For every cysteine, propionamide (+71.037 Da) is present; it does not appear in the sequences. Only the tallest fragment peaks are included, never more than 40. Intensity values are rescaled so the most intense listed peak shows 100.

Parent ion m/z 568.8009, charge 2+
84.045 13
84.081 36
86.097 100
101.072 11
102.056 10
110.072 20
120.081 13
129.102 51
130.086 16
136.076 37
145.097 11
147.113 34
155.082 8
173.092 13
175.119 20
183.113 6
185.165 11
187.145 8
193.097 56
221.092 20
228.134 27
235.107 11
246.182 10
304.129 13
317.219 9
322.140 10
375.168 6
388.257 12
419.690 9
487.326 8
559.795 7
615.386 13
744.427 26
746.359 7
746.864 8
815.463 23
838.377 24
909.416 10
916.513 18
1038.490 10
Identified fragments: 147.113 [y1 +K], 246.182 [y2 +V], 317.219 [y3 +A], 388.257 [y4 +A], 487.326 [y5 +V], 615.386 [y6 +Q], 744.427 [y7 +E], 815.463 [y8 +A], 916.513 [y9 +T], 221.092 [b2 +GY], 322.140 [b3 +T], 129.102 [y1-H2O], 130.086 [y1-NH3], 304.129 [b3-H2O], 375.168 [b4-H2O], 193.097 [a2], 559.795 [parent-H2O 2+], 145.097 [internal-TA-CO], 155.082 [internal-TA-H2O], 173.092 [internal-TA], 228.134 [internal-QV], 84.045 [immonium E-H2O], 84.081 [immonium K-NH3], 101.072 [immonium Q], 102.056 [immonium E], 136.076 [immonium Y]
Top hit: GYTAEQVAAVK
How sure: 99%
Mods: none
Precursor mass error: -0.1 ppm
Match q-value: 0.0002
Protein match: DnaJ homolog subfamily B member 12 (DNAJB12, Q9NXW2)
Protein positions: 93-103
Species: Homo sapiens
Neutral mass: 1135.587 Da

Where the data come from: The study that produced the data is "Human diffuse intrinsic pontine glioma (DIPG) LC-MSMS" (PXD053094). organism=Homo sapiens. The sample: material: anti-Flag immunoprecipitate from whole-cell lysate; extract: Flag affinity pull-down, SDS-PAGE gel bands. Proteins were cut into peptides with trypsin. Data were collected with HCD fragmentation on Q Exactive HF.